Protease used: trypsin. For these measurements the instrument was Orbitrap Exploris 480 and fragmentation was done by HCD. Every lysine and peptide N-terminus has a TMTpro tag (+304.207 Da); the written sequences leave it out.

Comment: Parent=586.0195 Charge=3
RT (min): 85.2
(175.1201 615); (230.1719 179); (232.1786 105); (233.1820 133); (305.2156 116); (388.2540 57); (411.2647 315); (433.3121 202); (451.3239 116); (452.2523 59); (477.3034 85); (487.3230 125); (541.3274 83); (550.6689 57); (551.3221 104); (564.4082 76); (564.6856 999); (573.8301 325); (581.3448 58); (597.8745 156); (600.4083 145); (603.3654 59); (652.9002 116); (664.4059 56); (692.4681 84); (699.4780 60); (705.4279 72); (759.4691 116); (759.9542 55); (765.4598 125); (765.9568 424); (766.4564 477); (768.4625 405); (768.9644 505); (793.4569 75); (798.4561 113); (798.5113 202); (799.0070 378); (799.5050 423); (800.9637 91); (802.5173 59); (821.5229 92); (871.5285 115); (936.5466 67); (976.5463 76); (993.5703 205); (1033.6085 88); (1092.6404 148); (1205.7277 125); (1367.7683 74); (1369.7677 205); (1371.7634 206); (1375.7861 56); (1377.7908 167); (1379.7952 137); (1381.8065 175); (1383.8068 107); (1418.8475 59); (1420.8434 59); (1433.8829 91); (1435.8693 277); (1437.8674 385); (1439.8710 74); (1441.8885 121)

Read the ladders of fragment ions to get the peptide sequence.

For precursor m/z 586.0195 and charge 3+: neutral mass 1755.037 Da.

From a start of water plus a proton (19.018), the y ions read from the C-terminal end:
y1 175.1201: +156.1023 = R
y 821.5229: +646.4028 = an unresolved gap
y 936.5466: +115.0237 = D
y 993.5703: +57.0237 = G
y 1092.6404: +99.0701 = V
y 1205.7277: +113.0873 = L/I
Delta mass, final y ion to intact peptide (MH+): 550.32 = a gap (could be M(+15.99) + V, after taking off the terminal +304.21, in either order)

From a start of one proton (1.007), the b ions read from the N-terminal end:
b1 452.2523: +451.2450 = M(+15.99) with the terminal +304.21
b2 551.3221: +99.0698 = V
b3 664.4059: +113.0838 = L/I

Sequence with mass gaps: M(+15.99)VLVGD[gap 646.4028]R. I and L are not distinguished.

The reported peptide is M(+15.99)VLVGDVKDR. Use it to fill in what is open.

646.4028: VK(+304.21)D, 646.397 by calculation
The peptide's calculated mass is 1755.021 Da.

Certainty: near certain
Fragment ions:
175.12: y(1)
821.52: y(4)
411.26: y(4)^2+
936.55: y(5)
993.57: y(6)
1092.64: y(7)
1205.73: y(8)
603.37: y(8)^2+
652.90: y(9)^2+
452.25: b(1)
551.32: b(2)
664.41: b(3)
705.43: y(3)-NH3
976.55: y(6)-NH3
487.32: b(2)-CH4SO
600.41: b(3)-CH4SO
699.48: b(4)-CH4SO
871.53: b(6)-CH4SO
564.69: p-CH4SO^3+
305.22: tag ion